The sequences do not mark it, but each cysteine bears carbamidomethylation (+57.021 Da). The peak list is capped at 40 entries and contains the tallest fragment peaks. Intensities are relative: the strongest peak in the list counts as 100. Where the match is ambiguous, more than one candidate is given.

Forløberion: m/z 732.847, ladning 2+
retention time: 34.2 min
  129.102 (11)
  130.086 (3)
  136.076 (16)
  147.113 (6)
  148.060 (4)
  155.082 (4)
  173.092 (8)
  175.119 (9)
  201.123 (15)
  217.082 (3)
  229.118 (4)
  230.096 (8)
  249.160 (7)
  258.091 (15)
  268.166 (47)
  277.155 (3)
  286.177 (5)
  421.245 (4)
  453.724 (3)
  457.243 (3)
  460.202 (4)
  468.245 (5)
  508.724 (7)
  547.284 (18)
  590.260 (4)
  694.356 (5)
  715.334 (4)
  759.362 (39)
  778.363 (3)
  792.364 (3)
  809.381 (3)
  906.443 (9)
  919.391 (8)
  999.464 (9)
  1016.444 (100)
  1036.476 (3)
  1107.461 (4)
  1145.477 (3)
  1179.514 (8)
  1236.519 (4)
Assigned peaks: 136.076 [imm(Y)], 155.082 [b2-H2O], 173.092 [b2], 175.119 [y1], 217.082 [int(DT)], 230.096 [int(PC-CO)], 249.160 [int(LY-CO)], 258.091 [int(PC)], 268.166 [b3-H2O], 277.155 [int(LY)], 286.177 [b3], 460.202 [y8(2+)], 508.724 [y9(2+)], 547.284 [y5], 590.260 [y10(2+)], 759.362 [y7], 919.391 [y8], 1016.444 [y9], 1179.514 [y10]
Best candidate: ATLYPCPDTAAER, 99%
Modified residues: only the fixed ones | Monoisotopic mass: 1463.6715 Da | Explained intensity: 74% | Bond coverage: 7 of 12 | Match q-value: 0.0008 | Neutral mass: 1463.679 Da | Order taken from the database: A1-T2, P7-D8, T9-E12

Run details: Digestion of the proteins employed trypsin. The measurements were made on Orbitrap Fusion Lumos.